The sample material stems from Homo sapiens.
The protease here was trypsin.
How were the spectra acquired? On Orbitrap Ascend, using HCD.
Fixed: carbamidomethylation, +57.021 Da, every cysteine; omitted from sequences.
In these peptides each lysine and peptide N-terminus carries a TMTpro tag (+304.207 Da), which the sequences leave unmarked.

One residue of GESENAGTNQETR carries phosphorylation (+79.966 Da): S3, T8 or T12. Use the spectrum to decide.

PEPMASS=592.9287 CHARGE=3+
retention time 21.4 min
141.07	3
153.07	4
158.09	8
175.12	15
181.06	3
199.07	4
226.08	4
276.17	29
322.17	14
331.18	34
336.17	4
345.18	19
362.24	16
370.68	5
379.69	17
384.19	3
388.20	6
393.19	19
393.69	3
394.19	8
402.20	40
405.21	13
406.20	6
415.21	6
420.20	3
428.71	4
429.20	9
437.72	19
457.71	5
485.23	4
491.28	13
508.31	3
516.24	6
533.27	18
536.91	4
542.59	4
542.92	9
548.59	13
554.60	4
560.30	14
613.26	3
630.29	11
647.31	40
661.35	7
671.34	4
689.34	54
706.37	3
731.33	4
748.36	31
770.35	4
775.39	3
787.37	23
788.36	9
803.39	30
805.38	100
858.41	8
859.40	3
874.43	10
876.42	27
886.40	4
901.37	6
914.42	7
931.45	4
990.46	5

Assigned site S3: GES[Phospho]ENAGTNQETR. Supporting ion data: y6 at 748.36, y7 at 805.38 and y8 at 876.42. Fit: S3, not T8. Checked against y5 at 647.31, y6 at 748.36 and y7 at 805.38: S3 fits, no fit for T12.

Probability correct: 99%
Peak assignments:
- 805.38: y7
- 689.34: b4-H3PO4
- 647.31: y5
- 748.36: y6
- 803.39: b5-H3PO4
- 276.17: y2
- 876.42: y8
- 787.37: y7-H2O
- 533.27: y4
- 362.24: b1
- 175.12: y1
- 560.30: b3-H3PO4
- 491.28: b2
- 405.21: y3
- 630.29: a3
- 874.43: b6-H3PO4
- 788.36: y7-NH3
- 858.41: y8-H2O
- 158.09: y1-NH3
- 394.19: y7-H2O++
- 901.37: b5
- 516.24: y4-NH3
- 990.46: y9
- 931.45: b7-H3PO4
- 731.33: y6-NH3
- 859.40: y8-NH3